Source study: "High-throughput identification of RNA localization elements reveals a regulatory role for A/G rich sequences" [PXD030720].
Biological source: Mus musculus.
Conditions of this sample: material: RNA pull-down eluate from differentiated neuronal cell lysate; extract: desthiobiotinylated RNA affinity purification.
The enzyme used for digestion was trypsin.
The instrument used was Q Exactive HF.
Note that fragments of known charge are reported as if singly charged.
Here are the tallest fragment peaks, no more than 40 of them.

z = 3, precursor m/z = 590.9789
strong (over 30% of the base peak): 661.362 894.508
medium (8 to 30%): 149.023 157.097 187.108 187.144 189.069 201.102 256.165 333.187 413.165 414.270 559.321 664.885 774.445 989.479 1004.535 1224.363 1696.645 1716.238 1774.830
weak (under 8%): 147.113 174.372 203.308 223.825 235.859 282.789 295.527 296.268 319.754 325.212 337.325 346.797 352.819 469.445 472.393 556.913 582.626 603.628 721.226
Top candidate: GVVPEDAVETLAGSLGTR - 90%
Chemical formula: C75H127N21O28
Error: -0.6 ppm
Explained intensity: 36%
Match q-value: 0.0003
From protein: Calpastatin (Cast, P51125)
Protein positions: 505-522
Neutral mass: 1769.915 Da
Order not fixed by the main ion series: G1-V2, P4-V8, E9-T10, A12-L15, G16-R18
Fragment ions:
157.097	b2
256.165	b3
333.187	y3
413.165	int(PEDA)
661.362	y7
774.445	y8
1004.535	y10